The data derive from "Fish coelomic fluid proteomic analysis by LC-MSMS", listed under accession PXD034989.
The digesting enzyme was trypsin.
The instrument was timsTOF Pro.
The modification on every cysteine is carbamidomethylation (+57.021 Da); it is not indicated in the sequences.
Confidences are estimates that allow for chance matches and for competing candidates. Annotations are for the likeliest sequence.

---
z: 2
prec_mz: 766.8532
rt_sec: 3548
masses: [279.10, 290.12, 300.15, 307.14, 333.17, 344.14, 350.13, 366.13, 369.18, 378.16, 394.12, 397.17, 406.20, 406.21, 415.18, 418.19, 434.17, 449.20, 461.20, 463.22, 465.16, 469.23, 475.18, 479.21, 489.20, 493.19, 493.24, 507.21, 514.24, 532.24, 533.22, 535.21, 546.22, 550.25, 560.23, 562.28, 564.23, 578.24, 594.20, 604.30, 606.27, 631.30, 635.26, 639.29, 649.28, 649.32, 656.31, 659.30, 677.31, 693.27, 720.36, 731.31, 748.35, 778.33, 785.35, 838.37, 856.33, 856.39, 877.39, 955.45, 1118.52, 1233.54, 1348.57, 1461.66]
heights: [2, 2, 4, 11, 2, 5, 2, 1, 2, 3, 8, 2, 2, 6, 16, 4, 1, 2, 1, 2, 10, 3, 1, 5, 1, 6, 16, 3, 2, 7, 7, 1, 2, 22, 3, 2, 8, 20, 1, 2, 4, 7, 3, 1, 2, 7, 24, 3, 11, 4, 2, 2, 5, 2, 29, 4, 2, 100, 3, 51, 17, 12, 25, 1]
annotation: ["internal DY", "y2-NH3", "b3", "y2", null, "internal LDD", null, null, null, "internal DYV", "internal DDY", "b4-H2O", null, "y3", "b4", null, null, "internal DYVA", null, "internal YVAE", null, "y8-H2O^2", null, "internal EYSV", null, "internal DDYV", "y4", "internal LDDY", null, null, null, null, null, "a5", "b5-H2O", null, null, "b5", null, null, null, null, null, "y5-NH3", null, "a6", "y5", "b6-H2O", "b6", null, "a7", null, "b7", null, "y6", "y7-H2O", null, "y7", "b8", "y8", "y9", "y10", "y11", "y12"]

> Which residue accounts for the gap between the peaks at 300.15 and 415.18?
Between the peaks lies a gap of 115.03, matching aspartate (D), for which the residue mass is 115.03.

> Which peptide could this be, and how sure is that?
1. ALDDYVAEYSVCK - near certain

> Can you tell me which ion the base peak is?
Ion: y7. m/z: 856.39. Corresponds to the last 7 residues (AEYSVCK), charge 1+.

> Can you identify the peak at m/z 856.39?
The identity of the m/z 856.39 peak is y7: the last 7 residues (AEYSVCK), charge 1+.

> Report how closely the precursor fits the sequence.
The m/z calculates to 766.8505, so the error is +3.5 ppm.

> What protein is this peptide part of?
Complement component C9 (c9, A0A6P6K562, Carassius auratus), residues 554 to 566; it is shared, with other genes numbering 8.